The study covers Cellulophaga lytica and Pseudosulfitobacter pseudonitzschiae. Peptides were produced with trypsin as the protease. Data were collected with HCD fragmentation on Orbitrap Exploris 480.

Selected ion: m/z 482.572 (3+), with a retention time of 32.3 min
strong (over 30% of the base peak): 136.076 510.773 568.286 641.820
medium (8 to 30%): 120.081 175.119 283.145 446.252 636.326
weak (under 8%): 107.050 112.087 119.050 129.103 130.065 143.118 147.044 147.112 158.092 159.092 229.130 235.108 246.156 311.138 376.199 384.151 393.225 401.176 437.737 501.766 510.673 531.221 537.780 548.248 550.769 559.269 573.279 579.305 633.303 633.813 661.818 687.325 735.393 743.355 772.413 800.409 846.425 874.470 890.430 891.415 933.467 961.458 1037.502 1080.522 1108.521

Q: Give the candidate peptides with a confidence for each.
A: YFDERVGWFAR - 0.99

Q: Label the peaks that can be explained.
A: 112.09 imm R-NH3, 120.08 imm F, 136.08 imm Y, 158.09 y1-NH3, 159.09 imm W, 175.12 y1, 229.13 y2-NH3, 246.16 y2, 283.15 a2, 311.14 b2, 376.20 y3-NH3, 393.23 y3, 401.18 int(DER), 437.74 y7-NH3++, 446.25 y7++, 501.77 y8-H2O++, 510.77 y8++, 548.25 int(FDER), 568.29 y9++, 579.31 y4, 633.30 y10-NH3++, 636.33 y5, 641.82 y10++, 735.39 y6, 874.47 y7-NH3